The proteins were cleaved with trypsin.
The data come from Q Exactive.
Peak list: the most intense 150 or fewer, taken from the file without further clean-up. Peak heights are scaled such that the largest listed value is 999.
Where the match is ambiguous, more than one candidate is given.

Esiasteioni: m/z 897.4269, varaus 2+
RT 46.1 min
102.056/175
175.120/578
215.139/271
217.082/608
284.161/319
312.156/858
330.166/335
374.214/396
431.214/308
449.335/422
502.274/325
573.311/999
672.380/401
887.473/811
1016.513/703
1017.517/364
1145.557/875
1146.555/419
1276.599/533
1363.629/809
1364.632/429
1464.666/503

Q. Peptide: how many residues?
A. Residue count: 16.

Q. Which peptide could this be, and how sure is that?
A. DTLTSMQ[Deamidated]ESQVAQQAR
Confidence: 99%

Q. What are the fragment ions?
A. y1 (175.120); y3 (374.214); y4 (502.274); y5 (573.311); y6 (672.380); y8 (887.473); y9 (1016.513); y10 (1145.557); y11 (1276.599); y12 (1363.629); y13 (1464.666); b2 (217.082); b3 (330.166); b4 (431.214); b3-H2O (312.156); internal TL (215.139); E immonium (102.056); y9 iso1 (1017.517); y10 iso1 (1146.555); y12 iso1 (1364.632)

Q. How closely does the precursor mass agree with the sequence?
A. The error is +7.3 ppm relative to the theoretical m/z of 897.4203.

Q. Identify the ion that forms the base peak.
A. The m/z 573.311 peak is y5, meaning the last 5 residues (AQQAR), charge 1+.